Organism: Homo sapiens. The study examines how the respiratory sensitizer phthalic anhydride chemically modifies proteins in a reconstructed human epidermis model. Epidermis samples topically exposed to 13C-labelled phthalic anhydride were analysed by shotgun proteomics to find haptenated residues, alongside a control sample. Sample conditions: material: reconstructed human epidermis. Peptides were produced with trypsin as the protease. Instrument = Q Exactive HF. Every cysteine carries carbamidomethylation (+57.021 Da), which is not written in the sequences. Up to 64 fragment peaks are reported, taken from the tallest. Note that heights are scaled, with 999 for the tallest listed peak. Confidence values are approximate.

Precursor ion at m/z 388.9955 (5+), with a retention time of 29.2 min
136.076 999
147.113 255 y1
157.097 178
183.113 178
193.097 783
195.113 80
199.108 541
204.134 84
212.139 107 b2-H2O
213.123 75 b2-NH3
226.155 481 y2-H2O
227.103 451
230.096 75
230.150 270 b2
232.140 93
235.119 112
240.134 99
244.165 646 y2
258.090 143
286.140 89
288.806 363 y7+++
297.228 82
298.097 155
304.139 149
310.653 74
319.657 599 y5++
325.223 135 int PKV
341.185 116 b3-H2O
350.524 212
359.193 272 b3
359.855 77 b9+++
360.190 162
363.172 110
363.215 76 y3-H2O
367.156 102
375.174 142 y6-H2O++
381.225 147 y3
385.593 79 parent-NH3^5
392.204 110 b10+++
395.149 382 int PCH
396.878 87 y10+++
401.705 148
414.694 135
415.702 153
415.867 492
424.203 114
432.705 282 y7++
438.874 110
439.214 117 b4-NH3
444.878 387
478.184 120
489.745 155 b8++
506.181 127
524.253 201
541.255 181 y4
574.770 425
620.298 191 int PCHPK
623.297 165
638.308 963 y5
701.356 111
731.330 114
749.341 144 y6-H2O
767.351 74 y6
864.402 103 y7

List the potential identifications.
TKEPCHPKVPEPCHPK [0.99]